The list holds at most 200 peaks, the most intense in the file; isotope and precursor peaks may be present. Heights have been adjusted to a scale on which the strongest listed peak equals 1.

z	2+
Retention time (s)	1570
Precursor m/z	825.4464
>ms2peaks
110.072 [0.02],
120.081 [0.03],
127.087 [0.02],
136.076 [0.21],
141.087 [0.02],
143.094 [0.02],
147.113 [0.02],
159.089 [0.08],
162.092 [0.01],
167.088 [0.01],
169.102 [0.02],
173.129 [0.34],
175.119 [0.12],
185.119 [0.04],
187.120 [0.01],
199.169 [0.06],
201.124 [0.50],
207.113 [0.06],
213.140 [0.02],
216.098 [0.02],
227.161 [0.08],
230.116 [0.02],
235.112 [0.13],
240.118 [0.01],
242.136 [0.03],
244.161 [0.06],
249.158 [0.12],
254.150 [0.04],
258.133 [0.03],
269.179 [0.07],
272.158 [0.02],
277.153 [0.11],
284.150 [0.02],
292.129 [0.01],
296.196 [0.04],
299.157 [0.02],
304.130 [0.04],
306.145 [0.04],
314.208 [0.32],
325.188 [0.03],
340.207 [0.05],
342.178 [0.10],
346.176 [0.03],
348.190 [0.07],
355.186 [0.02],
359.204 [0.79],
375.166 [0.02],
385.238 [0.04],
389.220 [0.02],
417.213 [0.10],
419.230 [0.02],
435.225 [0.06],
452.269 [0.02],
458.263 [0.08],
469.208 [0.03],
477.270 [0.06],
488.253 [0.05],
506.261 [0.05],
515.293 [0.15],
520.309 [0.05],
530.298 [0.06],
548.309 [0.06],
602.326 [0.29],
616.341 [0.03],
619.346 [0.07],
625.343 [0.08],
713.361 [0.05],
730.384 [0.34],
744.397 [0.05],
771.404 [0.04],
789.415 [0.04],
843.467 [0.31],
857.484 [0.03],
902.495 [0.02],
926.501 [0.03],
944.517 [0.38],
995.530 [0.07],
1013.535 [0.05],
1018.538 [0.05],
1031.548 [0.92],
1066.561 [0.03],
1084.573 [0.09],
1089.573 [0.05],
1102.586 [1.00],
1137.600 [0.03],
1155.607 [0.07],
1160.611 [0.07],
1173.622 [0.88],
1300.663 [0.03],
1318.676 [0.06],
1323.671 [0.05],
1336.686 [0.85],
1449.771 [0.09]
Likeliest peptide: no confident match
Measured neutral mass: 1648.878 Da

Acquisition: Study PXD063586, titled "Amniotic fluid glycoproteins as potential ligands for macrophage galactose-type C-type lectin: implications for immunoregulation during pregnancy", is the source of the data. Organism(s): Homo sapiens. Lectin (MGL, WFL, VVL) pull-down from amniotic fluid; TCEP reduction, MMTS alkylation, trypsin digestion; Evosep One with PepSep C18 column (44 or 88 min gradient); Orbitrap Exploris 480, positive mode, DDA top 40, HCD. Digestion of the proteins employed trypsin. Mass spectrometer: Orbitrap Exploris 480.